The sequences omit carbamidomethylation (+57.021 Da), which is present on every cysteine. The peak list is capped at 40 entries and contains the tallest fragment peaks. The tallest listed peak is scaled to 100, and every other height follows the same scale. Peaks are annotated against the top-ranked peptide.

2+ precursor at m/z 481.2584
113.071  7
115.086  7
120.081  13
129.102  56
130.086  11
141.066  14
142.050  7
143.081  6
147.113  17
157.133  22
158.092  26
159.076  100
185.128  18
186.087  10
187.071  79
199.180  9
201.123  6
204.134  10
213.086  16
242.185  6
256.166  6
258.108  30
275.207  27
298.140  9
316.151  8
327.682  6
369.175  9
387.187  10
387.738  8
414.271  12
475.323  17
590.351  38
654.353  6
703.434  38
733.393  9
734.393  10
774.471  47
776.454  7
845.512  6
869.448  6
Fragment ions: y1-H2O (129.102) | a2 (158.092) | y1 (147.113) | imm F (120.081) | y4 (414.271) | y1-NH3 (130.086) | b2 (186.087) | y2 (204.134)
Call: NAFNTPIGK
Chance of being right: 0.90
Intensity explained: 21%; Bonds covered: 4 of 8; Stretches of unproven order: N1-A2, F3-T5, P6-I7

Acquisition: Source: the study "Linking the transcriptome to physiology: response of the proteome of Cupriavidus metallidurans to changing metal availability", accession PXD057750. The biological source of the sample is Cupriavidus metallidurans CH34. Experimental condition: medium: Tris-buffered mineral salt medium with sodium gluconate. The protease used was trypsin. Note that the data were acquired on Orbitrap Exploris 480 with HCD fragmentation.